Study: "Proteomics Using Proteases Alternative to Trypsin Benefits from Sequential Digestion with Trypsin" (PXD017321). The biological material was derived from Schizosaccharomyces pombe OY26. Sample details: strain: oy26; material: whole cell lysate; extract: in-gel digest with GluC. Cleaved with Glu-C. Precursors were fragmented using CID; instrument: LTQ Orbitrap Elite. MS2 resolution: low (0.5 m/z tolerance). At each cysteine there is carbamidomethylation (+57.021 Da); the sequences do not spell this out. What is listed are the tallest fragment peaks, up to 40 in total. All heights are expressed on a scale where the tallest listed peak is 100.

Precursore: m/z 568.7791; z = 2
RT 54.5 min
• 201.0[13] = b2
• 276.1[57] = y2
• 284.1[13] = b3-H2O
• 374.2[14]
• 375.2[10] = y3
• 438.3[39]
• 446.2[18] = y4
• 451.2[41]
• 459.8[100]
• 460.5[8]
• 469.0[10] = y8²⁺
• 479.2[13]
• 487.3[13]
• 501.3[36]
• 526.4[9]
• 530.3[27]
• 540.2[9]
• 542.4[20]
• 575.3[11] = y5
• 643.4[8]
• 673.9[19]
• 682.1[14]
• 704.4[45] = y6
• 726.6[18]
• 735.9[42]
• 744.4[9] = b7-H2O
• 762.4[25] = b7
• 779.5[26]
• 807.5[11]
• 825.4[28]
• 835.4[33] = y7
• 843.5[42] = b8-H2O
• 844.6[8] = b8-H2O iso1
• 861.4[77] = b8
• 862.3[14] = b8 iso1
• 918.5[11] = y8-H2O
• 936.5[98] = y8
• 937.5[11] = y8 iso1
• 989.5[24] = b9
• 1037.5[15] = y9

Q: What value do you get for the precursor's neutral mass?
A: 1135.544 Da, from (m/z − 1.00728) × 2.

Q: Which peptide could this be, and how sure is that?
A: VTTMEEAVKE
How sure: near certain
Other possibilities: none

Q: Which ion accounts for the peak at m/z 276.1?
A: The signal at m/z 276.1 is annotated y2: the last 2 residues (KE), charge 1+.